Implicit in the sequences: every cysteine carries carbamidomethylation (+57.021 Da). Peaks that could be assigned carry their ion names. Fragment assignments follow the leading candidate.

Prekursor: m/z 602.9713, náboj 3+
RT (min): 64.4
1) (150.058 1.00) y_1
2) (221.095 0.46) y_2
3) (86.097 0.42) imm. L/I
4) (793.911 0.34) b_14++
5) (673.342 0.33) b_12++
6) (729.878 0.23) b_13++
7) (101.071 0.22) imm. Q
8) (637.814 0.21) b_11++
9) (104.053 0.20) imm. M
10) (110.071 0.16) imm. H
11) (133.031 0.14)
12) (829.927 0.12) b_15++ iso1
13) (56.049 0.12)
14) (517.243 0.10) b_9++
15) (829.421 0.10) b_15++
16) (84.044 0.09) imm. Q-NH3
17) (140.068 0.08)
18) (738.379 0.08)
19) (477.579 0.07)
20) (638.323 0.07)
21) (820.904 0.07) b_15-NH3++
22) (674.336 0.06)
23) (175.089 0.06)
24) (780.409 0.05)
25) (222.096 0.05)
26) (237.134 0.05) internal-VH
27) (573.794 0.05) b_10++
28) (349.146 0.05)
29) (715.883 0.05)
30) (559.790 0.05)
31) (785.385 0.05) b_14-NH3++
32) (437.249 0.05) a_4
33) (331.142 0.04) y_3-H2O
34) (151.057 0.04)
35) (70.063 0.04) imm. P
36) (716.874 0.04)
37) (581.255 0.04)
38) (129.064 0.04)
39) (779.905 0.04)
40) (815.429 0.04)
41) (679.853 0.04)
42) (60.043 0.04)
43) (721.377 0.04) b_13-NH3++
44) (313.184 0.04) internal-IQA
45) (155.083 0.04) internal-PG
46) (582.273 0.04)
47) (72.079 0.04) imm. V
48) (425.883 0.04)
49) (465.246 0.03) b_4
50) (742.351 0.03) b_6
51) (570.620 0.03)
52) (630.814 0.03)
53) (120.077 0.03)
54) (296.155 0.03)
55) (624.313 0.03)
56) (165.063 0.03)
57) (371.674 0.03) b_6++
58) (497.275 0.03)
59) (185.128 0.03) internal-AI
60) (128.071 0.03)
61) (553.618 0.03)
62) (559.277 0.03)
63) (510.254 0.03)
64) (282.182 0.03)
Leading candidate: IDVHYNPGHIQAIQAM
How sure: 0.99
PTMs: none; Monoisotopic mass: 1805.8883 Da; Matched intensity: 73%; Backbone bonds with an ion: 9 of 15; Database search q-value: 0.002; Protein: Nitrous-oxide reductase (nosZ, I3R9L6); Protein positions: 457-472; Cleavage: one end was not made by the enzyme

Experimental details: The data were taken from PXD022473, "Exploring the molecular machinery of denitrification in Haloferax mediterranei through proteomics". Origin (species): Haloferax mediterranei ATCC 33500. Conditions of this sample: strain: R-4 (ATCC 33500); material: membrane fraction (detergent micelles); genotype: wild type; treatment: anaerobic with 50 mM nitrate (denitrifying); time: 6 days anaerobic incubation; medium: 20% salt water with 0.5% yeast extract; extract: Triton X-100 solubilised membrane proteins; method: reversed-phase peptide LC, positive ESI QTOF, Auto MS/MS. Cleavage enzyme: trypsin. Fragmentation: CID.